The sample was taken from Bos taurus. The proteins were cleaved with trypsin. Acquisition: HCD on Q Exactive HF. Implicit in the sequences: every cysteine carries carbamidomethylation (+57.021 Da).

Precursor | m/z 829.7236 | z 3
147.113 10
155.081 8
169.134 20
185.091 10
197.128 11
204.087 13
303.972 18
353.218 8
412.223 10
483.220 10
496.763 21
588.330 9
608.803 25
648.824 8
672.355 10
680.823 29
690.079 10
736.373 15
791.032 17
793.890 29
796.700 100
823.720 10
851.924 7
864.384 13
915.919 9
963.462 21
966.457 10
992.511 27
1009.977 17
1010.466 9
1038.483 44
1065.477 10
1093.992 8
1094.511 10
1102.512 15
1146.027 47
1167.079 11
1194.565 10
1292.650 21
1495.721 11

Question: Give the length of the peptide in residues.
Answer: 22 residues in total.

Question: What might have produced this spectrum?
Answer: VPSQGSTEDDRQDENQIEQALK
Est. probability: 99%
Runners-up: none close

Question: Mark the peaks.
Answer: 147.11 is y1 | 169.13 is a2 | 197.13 is b2 | 412.22 is b4 | 588.33 is y5 | 736.37 is y12^2+ | 793.89 is y13^2+ | 796.70 is y21^3+ | 823.72 is precursor-H2O^3+ | 915.92 is y15^2+ | 966.46 is y16^2+ | 1009.98 is y17^2+ | 1038.48 is y18^2+ | 1093.99 is y19-NH3^2+ | 1102.51 is y19^2+ | 1146.03 is y20^2+ | 1194.57 is y21^2+